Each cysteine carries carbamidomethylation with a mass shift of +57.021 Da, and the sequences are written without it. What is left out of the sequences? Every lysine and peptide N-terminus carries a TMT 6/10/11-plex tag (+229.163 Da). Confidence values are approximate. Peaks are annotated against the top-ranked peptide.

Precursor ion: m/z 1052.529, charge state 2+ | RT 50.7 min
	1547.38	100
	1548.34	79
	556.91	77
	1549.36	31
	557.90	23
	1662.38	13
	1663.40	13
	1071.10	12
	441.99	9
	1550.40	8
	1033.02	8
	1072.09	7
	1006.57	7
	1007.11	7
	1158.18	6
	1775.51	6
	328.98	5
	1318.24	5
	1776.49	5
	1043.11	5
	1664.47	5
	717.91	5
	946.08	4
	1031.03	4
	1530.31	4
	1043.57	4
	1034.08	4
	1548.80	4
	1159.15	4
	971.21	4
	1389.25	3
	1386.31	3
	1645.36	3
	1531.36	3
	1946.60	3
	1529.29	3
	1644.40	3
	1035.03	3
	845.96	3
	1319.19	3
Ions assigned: y7 at 717.91; y8 at 845.96; y11 at 1071.10; y12 at 1158.18; y13 at 1318.24; y14 at 1389.25; y16 at 1547.38; y17 at 1662.38; y18 at 1775.51; b1 at 328.98; b2 at 441.99; b3 at 556.91; b7 at 946.08; b8 at 1033.02; b12 at 1386.31; y16-H2O at 1529.29; y16-NH3 at 1530.31; y17-H2O at 1644.40; y17-NH3 at 1645.36; prec-H2O++ at 1043.11; b3 iso1 at 557.90; b8 iso1 at 1034.08; y11 iso1 at 1072.09; y12 iso1 at 1159.15; y13 iso1 at 1319.19; y16-NH3 iso1 at 1531.36; y16 iso1 at 1548.34; y17 iso1 at 1663.40; y18 iso1 at 1776.49
First choice: VLDGTACSPGAQGVCVAGR [0.99]
Modifications: only the fixed ones
Molecular formula: C83[13C]4H147N26[15N]O29S2
Share of listed intensity explained: 84%
Bond coverage: 9 of 18
Protein match: ADAMTS-like protein 5 (ADAMTSL5, Q6ZMM2)
Location: 153-171
Protein's organism: Homo sapiens
Residues the ladder does not order: G4-T5, P9-A11, G13-R19

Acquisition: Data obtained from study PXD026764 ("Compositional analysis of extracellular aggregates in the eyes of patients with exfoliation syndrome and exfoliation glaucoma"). Species: Homo sapiens. Capsules decellularized, lysed in SDS, S-trap trypsin digestion, TMT 11-plex labeling, pH 9 reversed-phase step elution by ACN percentage, then low-pH C18 nanoLC on Orbitrap Fusion with MS3 reporter detection. The sample: material: lens capsule; fraction: 21% acetonitrile elution step. The enzyme used for digestion was trypsin. Acquired on Orbitrap Fusion with CID. The fragment scans are low resolution (about ±0.5 m/z).